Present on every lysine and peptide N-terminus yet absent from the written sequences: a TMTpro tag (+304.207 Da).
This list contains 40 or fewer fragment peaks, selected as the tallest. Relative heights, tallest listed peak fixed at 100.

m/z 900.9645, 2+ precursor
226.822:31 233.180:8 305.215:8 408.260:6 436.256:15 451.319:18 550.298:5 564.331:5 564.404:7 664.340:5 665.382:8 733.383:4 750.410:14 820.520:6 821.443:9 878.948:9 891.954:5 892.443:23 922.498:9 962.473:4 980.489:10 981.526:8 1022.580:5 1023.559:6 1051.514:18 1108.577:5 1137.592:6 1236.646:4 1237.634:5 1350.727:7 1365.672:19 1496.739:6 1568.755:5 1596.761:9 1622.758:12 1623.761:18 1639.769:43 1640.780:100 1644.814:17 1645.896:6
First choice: MNNNTTAPTYTLR 99%
Modifications: only the fixed ones | Elemental formula: C70[13C]7H126N20[15N]2O25S | Explained intensity: 33% | Bond coverage: 7 of 12 | Measured neutral mass: 1799.914 Da
Peak identities: whole tag (305.22), a1 (408.26), b1 (436.26), b2 (550.30), b3 (664.34), y6-17 (733.38), y6 (750.41), y7 (821.44), parent-18(2+) (891.95), parent-17(2+) (892.44), y8 (922.50), b6-18 (962.47), b6 (980.49), y9 (1023.56), b7 (1051.51), y10 (1137.59), y12 (1365.67)
Another precursor seems to contribute: STATLSDQQIK, 2+, precursor 900.52. Ions: y1 (451.32), b3 (564.33), y2 (564.40), b4 (665.38), y4 (820.52), y6 (1022.58), b8 (1108.58), b9 (1236.65)

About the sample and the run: Digestion of the proteins employed trypsin. Spectrometer: Orbitrap Fusion Lumos.